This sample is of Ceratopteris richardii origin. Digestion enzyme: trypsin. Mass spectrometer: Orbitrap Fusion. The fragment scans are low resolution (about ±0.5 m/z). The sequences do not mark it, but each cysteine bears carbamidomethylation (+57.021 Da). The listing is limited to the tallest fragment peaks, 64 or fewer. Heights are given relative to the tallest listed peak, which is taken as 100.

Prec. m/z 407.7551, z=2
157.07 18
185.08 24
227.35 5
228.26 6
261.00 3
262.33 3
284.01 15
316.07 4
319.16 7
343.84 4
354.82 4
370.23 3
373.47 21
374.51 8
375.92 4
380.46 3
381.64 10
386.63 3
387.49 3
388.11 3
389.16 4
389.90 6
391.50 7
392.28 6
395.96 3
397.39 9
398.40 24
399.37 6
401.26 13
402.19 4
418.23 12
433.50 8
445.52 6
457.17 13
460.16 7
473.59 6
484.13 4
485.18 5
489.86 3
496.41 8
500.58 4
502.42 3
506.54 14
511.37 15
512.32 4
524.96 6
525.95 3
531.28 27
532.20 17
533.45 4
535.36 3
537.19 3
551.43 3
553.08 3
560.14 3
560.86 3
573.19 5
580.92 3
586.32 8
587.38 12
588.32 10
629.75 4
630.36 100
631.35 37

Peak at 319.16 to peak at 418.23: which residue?
Between the peaks lies a gap of 99.07, matching valine (V), for which the residue mass is 99.07.

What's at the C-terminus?
Residue: lysine (K).

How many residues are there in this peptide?
8 residues.

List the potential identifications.
- AIVIVGDK, 95%

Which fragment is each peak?
- a2, 157.07
- b2, 185.08
- y3, 319.16
- b4, 397.39
- y4, 418.23
- b5, 496.41
- y5, 531.28
- b6-H2O, 535.36
- y6, 630.36
- y6 M+1, 631.35

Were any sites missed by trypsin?
Zero missed sites.

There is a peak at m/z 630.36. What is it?
The annotation at m/z 630.36 is y6, which stands for the last 6 residues (VIVGDK), charge 1+.

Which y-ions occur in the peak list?
y3, y4, y5 and y6.

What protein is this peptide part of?
Small ribosomal subunit protein uS5c (KP509_31G051100, A0A8T2QZX0), residues 145 to 152.